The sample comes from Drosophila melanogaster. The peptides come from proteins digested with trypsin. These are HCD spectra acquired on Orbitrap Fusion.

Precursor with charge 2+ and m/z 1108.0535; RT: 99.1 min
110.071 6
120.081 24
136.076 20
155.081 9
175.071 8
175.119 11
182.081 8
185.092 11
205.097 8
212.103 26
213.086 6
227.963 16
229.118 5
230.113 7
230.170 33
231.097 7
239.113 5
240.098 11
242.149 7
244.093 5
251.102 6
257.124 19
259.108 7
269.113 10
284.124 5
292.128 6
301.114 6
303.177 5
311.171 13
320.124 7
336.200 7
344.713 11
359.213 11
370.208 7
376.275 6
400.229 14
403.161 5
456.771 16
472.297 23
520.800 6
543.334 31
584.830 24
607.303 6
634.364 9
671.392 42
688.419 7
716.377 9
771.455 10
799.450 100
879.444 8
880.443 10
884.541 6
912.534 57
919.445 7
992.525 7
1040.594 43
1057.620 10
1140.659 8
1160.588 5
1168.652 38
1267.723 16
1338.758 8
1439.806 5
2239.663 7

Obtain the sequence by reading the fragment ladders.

The precursor ion at m/z 1108.0535 carries charge 2+, so its neutral mass is 2214.092 Da.

b ions, from the N-terminus, starting at a proton (1.007):
b1 359.213: +358.206 = E with the terminal +229.16
b2 472.297: +113.084 = L/I
b3 543.334: +71.037 = A
b4 671.392: +128.058 = Q
b5 799.450: +128.058 = Q
b6 912.534: +113.084 = L/I
b7 1040.594: +128.060 = Q
b8 1168.652: +128.058 = Q
b9 1267.723: +99.071 = V
b10 1338.758: +71.035 = A
b11 1439.806: +101.048 = T
The last b ion falls 757.28 short of MH+ minus water, which corresponds to a stretch of undetermined residues

What the steps support is (+229.16)-ELAQQLQQVAT(757.28 Da); they leave the rest open. L stands for leucine or isoleucine, which have the same mass.

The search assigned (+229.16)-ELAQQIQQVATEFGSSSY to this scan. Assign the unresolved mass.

757.28 = EFGSSSY (calculated 757.292)
Peptide mass: 2214.101 Da (calculated).

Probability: 0.99
Marked peaks: 120.081 -> imm(F); 136.076 -> imm(Y); 175.071 -> internal-SS; 182.081 -> y(1)+; 205.097 -> internal-FG; 213.086 -> internal-TE-H2O; 230.170 -> tag ion; 231.097 -> internal-TE; 242.149 -> internal-QI; 251.102 -> y(2)-H2O+; 257.124 -> internal-QQ; 269.113 -> y(2)+; 292.128 -> internal-FGS; 359.213 -> b(1)+; 370.208 -> internal-QQI; 472.297 -> b(2)+; 543.334 -> b(3)+; 671.392 -> b(4)+; 771.455 -> a(5)+; 799.450 -> b(5)+; 884.541 -> a(6)+; 912.534 -> b(6)+; 1040.594 -> b(7)+; 1140.659 -> a(8)+; 1168.652 -> b(8)+; 1267.723 -> b(9)+; 1338.758 -> b(10)+; 1439.806 -> b(11)+